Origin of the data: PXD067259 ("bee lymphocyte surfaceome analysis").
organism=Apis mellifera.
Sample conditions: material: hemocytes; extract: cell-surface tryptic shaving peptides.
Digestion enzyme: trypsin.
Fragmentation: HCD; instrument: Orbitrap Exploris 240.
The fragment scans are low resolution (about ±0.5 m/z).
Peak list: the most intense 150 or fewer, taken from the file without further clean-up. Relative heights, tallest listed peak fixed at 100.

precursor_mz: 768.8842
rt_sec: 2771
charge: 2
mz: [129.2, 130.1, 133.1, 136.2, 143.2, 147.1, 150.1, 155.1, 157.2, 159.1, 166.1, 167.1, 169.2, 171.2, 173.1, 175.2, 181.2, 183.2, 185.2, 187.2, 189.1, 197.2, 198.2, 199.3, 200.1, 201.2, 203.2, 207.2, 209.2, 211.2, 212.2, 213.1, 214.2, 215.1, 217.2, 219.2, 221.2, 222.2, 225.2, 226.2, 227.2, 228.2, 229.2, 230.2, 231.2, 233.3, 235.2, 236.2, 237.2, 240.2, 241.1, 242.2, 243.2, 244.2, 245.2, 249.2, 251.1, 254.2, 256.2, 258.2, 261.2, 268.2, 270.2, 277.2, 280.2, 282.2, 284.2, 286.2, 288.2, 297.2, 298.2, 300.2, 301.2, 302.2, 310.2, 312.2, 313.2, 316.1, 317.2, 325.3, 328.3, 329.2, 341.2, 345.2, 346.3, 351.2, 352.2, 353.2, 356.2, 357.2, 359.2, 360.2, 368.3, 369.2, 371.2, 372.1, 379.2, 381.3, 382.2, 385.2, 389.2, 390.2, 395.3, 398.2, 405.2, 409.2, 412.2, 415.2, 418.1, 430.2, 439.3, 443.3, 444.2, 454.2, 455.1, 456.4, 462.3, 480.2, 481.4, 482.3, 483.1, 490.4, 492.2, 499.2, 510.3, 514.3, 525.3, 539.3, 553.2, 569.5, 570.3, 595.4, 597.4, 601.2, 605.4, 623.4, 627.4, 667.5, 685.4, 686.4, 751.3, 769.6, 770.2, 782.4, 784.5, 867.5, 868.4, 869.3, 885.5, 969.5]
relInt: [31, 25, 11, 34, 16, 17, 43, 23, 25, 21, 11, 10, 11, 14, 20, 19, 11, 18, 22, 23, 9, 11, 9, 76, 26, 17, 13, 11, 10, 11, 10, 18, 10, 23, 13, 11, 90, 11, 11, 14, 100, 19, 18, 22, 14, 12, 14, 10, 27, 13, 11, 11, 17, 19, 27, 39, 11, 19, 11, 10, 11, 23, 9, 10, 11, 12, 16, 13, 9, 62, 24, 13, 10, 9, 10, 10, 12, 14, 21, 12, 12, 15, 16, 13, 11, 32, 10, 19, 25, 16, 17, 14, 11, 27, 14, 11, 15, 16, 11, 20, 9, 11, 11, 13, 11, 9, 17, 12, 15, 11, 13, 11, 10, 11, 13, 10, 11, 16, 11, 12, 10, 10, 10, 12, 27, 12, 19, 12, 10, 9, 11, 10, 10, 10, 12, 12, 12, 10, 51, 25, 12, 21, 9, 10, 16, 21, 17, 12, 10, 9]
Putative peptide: ILEPGLTSNDVTFM
Reliability: very likely
Mods: none | Calculated monoisotopic mass: 1535.7541 Da | Precursor error: -0.2 ppm | Share of listed intensity explained: 16% | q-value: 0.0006 | Neutral mass: 1535.754 Da | Order taken from the database: P4-G5, T7-V11
Peak labels: 150.1 [y1]; 199.3 [a2]; 209.2 [b2-H2O]; 227.2 [b2]; 297.2 [y2]; 328.3 [a3]; 356.2 [b3]; 398.2 [y3]; 482.3 [a5]; 510.3 [b5]; 605.4 [b6-H2O]; 623.4 [b6]